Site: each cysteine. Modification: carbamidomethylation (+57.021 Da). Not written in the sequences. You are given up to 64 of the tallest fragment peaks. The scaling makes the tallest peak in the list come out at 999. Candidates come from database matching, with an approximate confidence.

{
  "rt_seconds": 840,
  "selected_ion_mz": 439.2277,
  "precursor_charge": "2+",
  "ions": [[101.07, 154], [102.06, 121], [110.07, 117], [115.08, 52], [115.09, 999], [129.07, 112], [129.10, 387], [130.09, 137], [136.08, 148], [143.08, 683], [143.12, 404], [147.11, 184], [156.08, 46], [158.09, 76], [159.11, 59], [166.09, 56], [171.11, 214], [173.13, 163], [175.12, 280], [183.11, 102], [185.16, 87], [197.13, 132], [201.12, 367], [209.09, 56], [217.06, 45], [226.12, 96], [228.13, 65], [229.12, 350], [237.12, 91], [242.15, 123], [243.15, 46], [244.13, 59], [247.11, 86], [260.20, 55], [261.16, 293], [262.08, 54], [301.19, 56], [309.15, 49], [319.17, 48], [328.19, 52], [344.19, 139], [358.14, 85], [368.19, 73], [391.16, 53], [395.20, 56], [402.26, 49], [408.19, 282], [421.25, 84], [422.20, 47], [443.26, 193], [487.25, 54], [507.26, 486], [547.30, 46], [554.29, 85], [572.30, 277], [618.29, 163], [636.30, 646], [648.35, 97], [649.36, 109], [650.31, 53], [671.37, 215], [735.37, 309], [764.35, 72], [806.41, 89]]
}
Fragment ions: 147.11 = y1 +K | 261.16 = y2 +N | 408.19 = y3 +M[Oxidation] | 507.26 = y4 +V | 636.30 = y5 +E | 735.37 = y6 +V | 368.19 = y6++ | 806.41 = y7 +A | 143.08 = b2 +AA | 242.15 = b3 +V | 129.10 = y1-H2O | 130.09 = y1-NH3 | 243.15 = y2-H2O | 244.13 = y2-NH3 | 344.19 = y3-CH4SO | 391.16 = y3-NH3 | 443.26 = y4-CH4SO | 572.30 = y5-CH4SO | 618.29 = y5-H2O | 671.37 = y6-CH4SO | 115.09 = a2 | 143.12 = int. AV-CO | 171.11 = int. AV | 201.12 = int. VE-CO | 229.12 = int. VE | 247.11 = int. VM[Oxidation] | 262.08 = int. M[Oxidation]N | 328.19 = int. VEV | 102.06 = immonium E
Ranking:
  AAVEVM[Oxidation]NK (99%)
Modifications: oxidation on M6
Bond coverage: 7 of 7
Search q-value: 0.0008
Peptide ends: one end was not made by the enzyme

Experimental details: The sample was digested using trypsin. Instrument used: Q Exactive HF. Fragmentation used: HCD.